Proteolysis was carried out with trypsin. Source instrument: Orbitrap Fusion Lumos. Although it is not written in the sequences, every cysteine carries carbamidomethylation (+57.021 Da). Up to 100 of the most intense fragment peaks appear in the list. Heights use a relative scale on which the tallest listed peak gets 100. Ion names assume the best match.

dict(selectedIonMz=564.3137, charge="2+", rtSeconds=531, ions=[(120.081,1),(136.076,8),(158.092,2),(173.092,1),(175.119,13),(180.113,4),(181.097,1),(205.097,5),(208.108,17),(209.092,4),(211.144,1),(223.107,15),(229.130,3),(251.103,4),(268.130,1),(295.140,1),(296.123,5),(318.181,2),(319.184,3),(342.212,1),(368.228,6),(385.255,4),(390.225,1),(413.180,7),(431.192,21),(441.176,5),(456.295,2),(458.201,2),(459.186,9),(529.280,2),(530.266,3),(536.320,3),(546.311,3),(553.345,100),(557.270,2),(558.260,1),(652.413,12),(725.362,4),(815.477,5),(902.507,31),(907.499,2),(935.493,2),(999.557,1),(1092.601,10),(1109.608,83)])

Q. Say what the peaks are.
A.
175.119,y1+
385.255,y3+
456.295,y4+
553.345,y5+
652.413,y6+
815.477,y7+
902.507,y8+
999.557,y9+
158.092,y1-NH3+
368.228,y3-NH3+
536.320,y5-NH3+
208.108,b2-H2O+
209.092,b2-NH3+
295.140,b3-H2O+
296.123,b3-NH3+
458.201,b4-H2O+
459.186,b4-NH3+
557.270,b5-H2O+
558.260,b5-NH3+
725.362,b7-H2O+
935.493,b9-H2O+
211.144,int. PL
223.107,int. SY-CO
251.103,int. SY
136.076,immonium Y

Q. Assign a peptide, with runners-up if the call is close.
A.
* QPSYVPAPLR	firm, 99%

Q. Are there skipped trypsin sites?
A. Zero.